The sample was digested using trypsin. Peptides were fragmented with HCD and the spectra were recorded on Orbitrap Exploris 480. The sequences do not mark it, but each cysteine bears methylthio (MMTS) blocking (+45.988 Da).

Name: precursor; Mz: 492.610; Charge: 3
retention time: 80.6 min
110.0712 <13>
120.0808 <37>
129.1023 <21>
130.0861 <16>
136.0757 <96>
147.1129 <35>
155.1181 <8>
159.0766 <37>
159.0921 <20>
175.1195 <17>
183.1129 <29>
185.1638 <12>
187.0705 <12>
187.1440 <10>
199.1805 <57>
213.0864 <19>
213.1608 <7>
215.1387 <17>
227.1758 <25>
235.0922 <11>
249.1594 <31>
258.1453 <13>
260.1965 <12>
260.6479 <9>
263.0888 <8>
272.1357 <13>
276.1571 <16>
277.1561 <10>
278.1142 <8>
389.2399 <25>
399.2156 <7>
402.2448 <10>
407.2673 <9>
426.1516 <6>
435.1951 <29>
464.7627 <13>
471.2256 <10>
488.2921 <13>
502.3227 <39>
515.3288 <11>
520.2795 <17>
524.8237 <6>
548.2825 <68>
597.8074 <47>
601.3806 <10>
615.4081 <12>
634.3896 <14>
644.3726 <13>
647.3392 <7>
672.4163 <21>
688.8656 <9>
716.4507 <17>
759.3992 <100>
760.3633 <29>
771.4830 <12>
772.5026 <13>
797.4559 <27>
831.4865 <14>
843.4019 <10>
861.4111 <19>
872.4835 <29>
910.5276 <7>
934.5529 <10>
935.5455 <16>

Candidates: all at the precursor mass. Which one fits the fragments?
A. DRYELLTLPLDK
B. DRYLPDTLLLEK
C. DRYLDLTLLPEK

Option: B; peptide: DRYLPDTLLLEK. Matched ions (b and y): 3 for A, 12 for B and 6 for C.

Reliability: 99%
Matched peaks: y1-H2O 129.1023 | y1-NH3 130.0861 | imm. Y 136.0757 | y1 147.1129 | y2-H2O 258.1453 | b2 272.1357 | y2 276.1571 | y3 389.2399 | b3 435.1951 | y4 502.3227 | b4 548.2825 | y5 615.4081 | y6 716.4507 | b6 760.3633 | y7 831.4865 | b7-H2O 843.4019 | b7 861.4111 | y8-H2O 910.5276
Another precursor seems to contribute: LYCIYVAIGQKR, charge 3, m/z 491.60; its peaks: y1 175.1195 | b2 277.1561 | b3 426.1516 | y4 488.2921 | y5 601.3806 | y6 672.4163 | y7 771.4830 | y8 934.5529